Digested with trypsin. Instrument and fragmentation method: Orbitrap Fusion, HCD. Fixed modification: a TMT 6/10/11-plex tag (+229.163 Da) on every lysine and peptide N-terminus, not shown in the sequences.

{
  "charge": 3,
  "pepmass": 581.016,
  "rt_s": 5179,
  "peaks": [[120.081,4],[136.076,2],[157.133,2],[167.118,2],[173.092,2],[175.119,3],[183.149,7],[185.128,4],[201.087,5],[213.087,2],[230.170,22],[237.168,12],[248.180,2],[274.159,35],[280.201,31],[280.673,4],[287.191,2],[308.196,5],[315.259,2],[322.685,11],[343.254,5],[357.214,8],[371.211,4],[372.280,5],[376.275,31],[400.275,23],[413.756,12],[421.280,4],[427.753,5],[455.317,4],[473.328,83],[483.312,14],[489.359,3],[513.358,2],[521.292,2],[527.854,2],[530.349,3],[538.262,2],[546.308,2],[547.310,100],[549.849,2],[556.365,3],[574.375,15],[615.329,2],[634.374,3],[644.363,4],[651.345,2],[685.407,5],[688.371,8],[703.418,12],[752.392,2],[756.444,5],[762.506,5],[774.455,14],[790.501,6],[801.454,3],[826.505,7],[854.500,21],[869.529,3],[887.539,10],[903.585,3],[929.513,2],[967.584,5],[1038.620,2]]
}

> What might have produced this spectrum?
GIM(ox)PPILAETPK [very high, 99%]

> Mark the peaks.
376.275  y_1
473.328  y_2
237.168  y_2^2
574.375  y_3
703.418  y_4
774.455  y_5
887.539  y_6
287.191  b_1
400.275  b_2
547.310  b_3
644.363  b_4
854.500  b_6
967.584  b_7
1038.620  b_8
455.317  y_2-18
556.365  y_3-18
685.407  y_4-18
756.444  y_5-18
869.529  y_6-18
483.312  b_3-64
790.501  b_6-64
903.585  b_7-64
372.280  a_2
826.505  a_6
157.133  int. LA-28
173.092  int. AE-28
185.128  int. LA
201.087  int. AE
308.196  int. PPI
421.280  int. PPIL
230.170  tag ion

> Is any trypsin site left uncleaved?
It has none.

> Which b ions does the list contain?
b1, b2, b3, b4, b6, b7 and b8.

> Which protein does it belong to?
Mitochondrial 2-oxodicarboxylate carrier (Dmel\CG5254, Q9V3T2), residues 82 to 93 (shared; other genes: 1).